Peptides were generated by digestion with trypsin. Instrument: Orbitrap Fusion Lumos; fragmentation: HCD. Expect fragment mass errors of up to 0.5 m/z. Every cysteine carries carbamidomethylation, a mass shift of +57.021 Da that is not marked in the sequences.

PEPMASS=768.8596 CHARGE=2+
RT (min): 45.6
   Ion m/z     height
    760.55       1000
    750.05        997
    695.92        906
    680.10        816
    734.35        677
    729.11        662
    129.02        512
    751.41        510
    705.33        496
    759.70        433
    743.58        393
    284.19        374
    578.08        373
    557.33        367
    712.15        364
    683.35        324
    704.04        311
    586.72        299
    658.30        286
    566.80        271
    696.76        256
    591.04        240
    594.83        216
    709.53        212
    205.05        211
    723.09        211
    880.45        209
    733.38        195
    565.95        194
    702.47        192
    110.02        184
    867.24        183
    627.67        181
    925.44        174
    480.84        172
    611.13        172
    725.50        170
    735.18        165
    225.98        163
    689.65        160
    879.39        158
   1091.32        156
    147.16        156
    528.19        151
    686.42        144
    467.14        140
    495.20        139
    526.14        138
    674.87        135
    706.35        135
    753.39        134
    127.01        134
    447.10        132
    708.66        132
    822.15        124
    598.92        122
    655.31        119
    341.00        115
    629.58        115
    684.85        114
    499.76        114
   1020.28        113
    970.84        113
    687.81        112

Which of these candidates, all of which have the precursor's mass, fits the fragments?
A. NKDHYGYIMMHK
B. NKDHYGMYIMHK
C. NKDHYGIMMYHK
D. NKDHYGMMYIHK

C.

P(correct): 0.99
What each peak is: 695.92 b11²⁺, 129.02 y1-H2O, 759.70 prec-H2O²⁺, 284.19 y2, 578.08 y4, 712.15 y11²⁺, 658.30 b5, 709.53 y5, 110.02 immonium H, 879.39 y7, 147.16 y1, 467.14 a4, 495.20 b4, 447.10 y3